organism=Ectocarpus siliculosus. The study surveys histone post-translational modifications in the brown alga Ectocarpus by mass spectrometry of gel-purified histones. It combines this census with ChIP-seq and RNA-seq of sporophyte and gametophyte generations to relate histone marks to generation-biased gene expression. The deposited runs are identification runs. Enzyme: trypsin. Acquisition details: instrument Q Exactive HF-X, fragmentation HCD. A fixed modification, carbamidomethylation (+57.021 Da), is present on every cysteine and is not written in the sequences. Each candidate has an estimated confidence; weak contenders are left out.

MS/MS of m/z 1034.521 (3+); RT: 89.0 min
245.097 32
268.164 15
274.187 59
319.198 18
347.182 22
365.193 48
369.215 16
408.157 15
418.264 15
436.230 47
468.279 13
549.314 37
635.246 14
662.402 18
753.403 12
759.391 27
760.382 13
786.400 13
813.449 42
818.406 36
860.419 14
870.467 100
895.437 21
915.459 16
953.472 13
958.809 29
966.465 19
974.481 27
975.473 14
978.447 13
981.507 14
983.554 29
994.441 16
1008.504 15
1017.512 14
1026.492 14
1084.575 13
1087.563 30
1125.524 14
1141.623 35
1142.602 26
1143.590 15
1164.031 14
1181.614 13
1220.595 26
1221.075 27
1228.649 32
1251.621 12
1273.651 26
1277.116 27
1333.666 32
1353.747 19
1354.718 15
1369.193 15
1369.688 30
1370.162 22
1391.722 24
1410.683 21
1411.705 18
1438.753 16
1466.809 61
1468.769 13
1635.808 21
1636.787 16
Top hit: NIHAILLEELEAESEHWINTPEDVTAK
Confidence: very high
Chemical formula: C137H213N35O47
Calculated monoisotopic mass: 3100.5353 Da
Matched intensity: 36%
Bond coverage: 16 of 26
Species: Ectocarpus siliculosus
Peak annotations: 319.198 -> y3, 347.182 -> b3-H2O, 365.193 -> b3, 418.264 -> y4, 436.230 -> b4, 549.314 -> b5, 662.402 -> b6, 759.391 -> y7, 860.419 -> y8, 958.809 -> y25 3+, 974.481 -> y9, 978.447 -> y17 2+, 1026.492 -> y18-NH3 2+, 1087.563 -> y10, 1164.031 -> y20 2+, 1220.595 -> b21 2+, 1273.651 -> y11, 1277.116 -> y22 2+, 1333.666 -> y23 2+, 1369.193 -> y24 2+, 1369.688 -> y24 2+ isotope, 1410.683 -> y12